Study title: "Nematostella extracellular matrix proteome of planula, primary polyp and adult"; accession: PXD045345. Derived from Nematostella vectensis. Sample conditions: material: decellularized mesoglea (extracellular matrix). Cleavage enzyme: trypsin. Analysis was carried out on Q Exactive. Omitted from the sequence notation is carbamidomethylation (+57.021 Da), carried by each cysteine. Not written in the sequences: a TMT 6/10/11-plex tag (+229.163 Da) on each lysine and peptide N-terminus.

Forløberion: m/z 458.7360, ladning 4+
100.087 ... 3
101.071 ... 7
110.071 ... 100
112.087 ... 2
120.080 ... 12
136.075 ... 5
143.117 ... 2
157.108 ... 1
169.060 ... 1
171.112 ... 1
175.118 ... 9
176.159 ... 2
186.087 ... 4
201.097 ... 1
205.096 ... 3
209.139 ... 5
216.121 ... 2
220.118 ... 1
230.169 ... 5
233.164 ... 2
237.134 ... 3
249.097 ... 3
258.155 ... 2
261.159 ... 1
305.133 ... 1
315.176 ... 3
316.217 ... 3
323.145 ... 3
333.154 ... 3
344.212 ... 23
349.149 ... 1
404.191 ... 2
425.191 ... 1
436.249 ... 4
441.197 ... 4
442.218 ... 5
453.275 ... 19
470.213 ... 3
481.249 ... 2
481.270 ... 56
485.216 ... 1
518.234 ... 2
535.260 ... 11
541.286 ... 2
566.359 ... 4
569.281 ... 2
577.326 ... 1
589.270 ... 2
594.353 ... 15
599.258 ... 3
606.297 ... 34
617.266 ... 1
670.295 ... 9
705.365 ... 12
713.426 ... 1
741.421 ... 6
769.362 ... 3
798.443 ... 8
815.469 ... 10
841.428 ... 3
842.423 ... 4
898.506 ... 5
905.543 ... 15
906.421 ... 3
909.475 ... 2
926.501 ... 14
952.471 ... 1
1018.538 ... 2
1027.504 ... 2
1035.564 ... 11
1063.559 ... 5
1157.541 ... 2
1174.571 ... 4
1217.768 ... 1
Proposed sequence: NHIFGQHVANYM[Oxidation]R (confidence 99%)
Calculated monoisotopic mass: 1830.9151 Da; From protein: Large ribosomal subunit protein uL18 (NEMVEDRAFT_v1g236834, A7S1I9); Taxon: Nematostella vectensis; Neutral mass: 1830.915 Da
Annotation: y1+ = 175.118, y3+ = 485.216, y4+ = 599.258, y5+ = 670.295, y6+ = 769.362, y7+ = 906.421, b1+ = 344.212, b2+ = 481.270, b3+ = 594.353, b4+ = 741.421, b5+ = 798.443, b6+ = 926.501, b7+ = 1063.559, y1-H2O+ = 157.108, y2-CH4SO+ = 258.155, y4-CH4SO+ = 535.260, y5-CH4SO+ = 606.297, y6-CH4SO+ = 705.365, y7-CH4SO+ = 842.423, y9-CH4SO+ = 1027.504, y10-CH4SO+ = 1174.571, b3-NH3+ = 577.326, b6-NH3+ = 909.475, a1+ = 316.217, a2+ = 453.275, a3+ = 566.359, a4+ = 713.426, a6+ = 898.506, a7+ = 1035.564, int. VA-CO = 143.117, int. VA = 171.112, int. GQ = 186.087, int. FG = 205.096, int. HV-CO = 209.139, int. IF-CO = 233.164, int. HV = 237.134, int. IF = 261.159, int. GQH = 323.145, int. FGQ = 333.154, int. ANY = 349.149, int. FGQH = 470.213, Q immonium = 101.071, H immonium = 110.071, R-NH3 immonium = 112.087, F immonium = 120.080, Y immonium = 136.075, cleaved tag = 230.169